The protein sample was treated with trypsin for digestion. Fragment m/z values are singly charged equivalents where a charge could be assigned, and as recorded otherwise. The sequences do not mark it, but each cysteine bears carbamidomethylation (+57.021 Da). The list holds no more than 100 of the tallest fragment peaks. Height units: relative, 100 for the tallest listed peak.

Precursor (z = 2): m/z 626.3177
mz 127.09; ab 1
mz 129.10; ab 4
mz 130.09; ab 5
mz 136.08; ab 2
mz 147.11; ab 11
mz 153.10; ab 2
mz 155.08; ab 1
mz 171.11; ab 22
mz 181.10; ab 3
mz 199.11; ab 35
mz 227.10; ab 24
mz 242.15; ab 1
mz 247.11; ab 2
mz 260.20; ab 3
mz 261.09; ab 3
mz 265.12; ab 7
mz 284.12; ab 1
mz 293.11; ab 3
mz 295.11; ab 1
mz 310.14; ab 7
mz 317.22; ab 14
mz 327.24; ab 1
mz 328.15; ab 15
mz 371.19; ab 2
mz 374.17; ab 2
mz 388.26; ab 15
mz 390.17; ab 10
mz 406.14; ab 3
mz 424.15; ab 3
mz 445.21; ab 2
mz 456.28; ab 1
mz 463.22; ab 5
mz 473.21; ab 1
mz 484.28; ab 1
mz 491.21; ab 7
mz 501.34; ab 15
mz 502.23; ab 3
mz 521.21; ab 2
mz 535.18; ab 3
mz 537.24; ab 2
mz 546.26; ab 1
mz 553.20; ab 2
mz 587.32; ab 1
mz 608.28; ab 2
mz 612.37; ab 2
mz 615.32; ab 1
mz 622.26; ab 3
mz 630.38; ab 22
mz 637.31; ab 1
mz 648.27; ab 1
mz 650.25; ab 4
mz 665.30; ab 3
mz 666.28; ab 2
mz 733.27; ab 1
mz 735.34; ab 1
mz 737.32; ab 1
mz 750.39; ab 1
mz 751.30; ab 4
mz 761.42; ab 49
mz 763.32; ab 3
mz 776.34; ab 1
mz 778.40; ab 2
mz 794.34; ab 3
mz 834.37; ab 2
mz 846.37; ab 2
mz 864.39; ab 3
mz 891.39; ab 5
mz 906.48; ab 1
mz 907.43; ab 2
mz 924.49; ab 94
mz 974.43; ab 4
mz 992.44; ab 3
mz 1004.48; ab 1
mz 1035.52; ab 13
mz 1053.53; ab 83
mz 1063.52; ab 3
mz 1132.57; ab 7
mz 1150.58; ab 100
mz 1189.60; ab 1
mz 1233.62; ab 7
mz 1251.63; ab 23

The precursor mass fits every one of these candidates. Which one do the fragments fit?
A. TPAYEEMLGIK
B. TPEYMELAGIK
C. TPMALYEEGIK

Choice B, TPEYMELAGIK. Tally of matched b and y ions: 7 for A, 17 for B and 7 for C.

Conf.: 0.99
Fragment assignments: 129.10 (y1-H2O+) | 130.09 (y1-NH3+) | 136.08 (imm(Y)) | 147.11 (y1+) | 171.11 (a2+) | 181.10 (b2-H2O+) | 199.11 (b2+) | 227.10 (int(PE)) | 242.15 (int(LAG)) | 260.20 (y2+) | 261.09 (int(ME)) | 293.11 (int(EY)) | 295.11 (int(YM)) | 310.14 (b3-H2O+) | 317.22 (y3+) | 328.15 (b3+) | 371.19 (int(ELAG)) | 374.17 (int(MEL)) | 388.26 (y4+) | 390.17 (int(PEY)) | 406.14 (int(EYM-H2O)) | 424.15 (int(EYM)) | 445.21 (int(MELA)) | 463.22 (a4+) | 473.21 (b4-H2O+) | 491.21 (b4+) | 501.34 (y5+) | 521.21 (int(PEYM)) | 537.24 (int(YMEL)) | 553.20 (int(EYME)) | 612.37 (y6-H2O+) | 622.26 (b5+) | 630.38 (y6+) | 650.25 (int(PEYME)) | 751.30 (b6+) | 761.42 (y7+) | 846.37 (b7-H2O+) | 864.39 (b7+) | 906.48 (y8-H2O+) | 924.49 (y8+) | 974.43 (b9-H2O+) | 992.44 (b9+) | 1035.52 (y9-H2O+) | 1053.53 (y9+) | 1132.57 (y10-H2O+) | 1150.58 (y10+) | 1251.63 (prec+)